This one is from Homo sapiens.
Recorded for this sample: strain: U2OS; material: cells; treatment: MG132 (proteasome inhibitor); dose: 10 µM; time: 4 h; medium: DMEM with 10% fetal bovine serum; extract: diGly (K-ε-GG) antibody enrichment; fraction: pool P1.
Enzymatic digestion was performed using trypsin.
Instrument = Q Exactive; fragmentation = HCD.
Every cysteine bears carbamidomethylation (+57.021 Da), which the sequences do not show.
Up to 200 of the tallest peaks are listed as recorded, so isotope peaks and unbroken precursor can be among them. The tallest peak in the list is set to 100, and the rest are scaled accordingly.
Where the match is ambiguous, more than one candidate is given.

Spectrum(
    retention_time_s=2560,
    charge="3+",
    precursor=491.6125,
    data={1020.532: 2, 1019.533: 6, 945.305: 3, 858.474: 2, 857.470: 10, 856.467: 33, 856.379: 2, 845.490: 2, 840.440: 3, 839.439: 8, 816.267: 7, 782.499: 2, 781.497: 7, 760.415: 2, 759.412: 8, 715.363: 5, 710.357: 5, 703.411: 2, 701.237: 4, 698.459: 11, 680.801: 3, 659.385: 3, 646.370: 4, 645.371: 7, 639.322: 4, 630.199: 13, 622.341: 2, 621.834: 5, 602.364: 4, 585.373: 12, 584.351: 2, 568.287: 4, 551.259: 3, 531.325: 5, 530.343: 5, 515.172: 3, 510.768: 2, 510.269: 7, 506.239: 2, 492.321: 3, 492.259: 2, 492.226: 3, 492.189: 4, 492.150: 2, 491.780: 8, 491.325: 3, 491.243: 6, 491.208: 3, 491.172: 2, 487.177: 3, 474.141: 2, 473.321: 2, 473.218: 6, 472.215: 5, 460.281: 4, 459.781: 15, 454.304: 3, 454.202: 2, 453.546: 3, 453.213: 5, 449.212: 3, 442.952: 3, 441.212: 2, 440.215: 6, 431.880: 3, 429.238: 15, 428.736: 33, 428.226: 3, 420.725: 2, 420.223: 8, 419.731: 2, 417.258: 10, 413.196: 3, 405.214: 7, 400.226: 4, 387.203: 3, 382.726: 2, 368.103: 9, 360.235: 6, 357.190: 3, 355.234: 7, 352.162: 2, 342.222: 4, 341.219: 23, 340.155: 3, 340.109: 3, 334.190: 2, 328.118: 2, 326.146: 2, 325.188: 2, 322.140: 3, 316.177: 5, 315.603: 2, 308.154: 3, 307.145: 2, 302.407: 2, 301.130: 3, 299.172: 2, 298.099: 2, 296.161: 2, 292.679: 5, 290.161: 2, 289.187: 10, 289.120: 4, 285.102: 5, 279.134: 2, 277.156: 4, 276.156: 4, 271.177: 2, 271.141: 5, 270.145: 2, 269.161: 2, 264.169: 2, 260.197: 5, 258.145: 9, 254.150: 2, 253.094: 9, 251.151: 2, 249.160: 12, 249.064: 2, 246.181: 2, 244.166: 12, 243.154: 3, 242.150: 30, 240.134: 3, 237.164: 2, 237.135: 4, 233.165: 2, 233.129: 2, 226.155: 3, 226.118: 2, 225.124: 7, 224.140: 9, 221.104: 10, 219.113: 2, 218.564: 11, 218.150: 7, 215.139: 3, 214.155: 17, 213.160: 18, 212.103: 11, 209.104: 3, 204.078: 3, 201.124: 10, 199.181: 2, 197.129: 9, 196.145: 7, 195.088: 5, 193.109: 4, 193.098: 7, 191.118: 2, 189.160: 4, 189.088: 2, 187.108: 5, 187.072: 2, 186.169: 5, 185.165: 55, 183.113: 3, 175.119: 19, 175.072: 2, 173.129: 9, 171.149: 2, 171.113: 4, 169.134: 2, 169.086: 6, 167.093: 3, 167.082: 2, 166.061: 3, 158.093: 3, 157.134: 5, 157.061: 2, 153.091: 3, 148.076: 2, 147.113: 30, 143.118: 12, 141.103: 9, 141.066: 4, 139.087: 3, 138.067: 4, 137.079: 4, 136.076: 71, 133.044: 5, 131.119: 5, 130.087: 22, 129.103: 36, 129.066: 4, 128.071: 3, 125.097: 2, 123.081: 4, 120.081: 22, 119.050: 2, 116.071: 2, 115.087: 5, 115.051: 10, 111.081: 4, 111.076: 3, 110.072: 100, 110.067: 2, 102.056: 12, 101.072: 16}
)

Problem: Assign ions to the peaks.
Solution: y(1) +K = 147.113 | y(2) +A = 218.150 | y(3) +A = 289.187 | y(4) +K[GG] = 531.325 | y(5) +N = 645.371 | y(6) +N = 759.412 | y(7) +P = 856.467 | y(7)^2+ = 428.736 | y(8) +Y = 1019.533 | y(8)^2+ = 510.269 | b(2) +VL = 213.160 | b(3) +Q = 341.219 | b(4) +L = 454.304 | y(1)-18 = 129.103 | y(1)-17 = 130.087 | y(2)-17 = 201.124 | y(3)-18 = 271.177 | y(7)-17 = 839.439 | y(7)-17^2+ = 420.223 | a(2) = 185.165 | PNN internal = 326.146 | LQL internal = 355.234 | QLY internal = 405.214 | NK[GG]A internal = 428.226 | PNNK[GG] internal = 568.287 | PNNK[GG]A internal = 639.322 | PNNK[GG]AA internal = 710.357 | Imm-Q = 101.072 | Imm-Y = 136.076 | Imm-Y iso1 = 137.079 | a(2) iso1 = 186.169 | b(3) iso1 = 342.222 | y(7)-17^2+ iso1 = 420.725 | y(7)^2+ iso1 = 429.238 | y(8)^2+ iso1 = 510.768 | y(5) iso1 = 646.370 | y(6) iso1 = 760.415 | y(7)-17 iso1 = 840.440 | y(7) iso1 = 857.470 | y(7) iso2 = 858.474 | y(8) iso1 = 1020.532

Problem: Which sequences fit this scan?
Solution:
- VLQLYPNNK[GG]AAK (confident, 99%)

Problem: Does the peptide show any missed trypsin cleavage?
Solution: None were missed.

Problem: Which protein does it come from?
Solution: Peptidyl-prolyl cis-trans isomerase FKBP4 (FKBP4, Q02790), residues 379 to 390.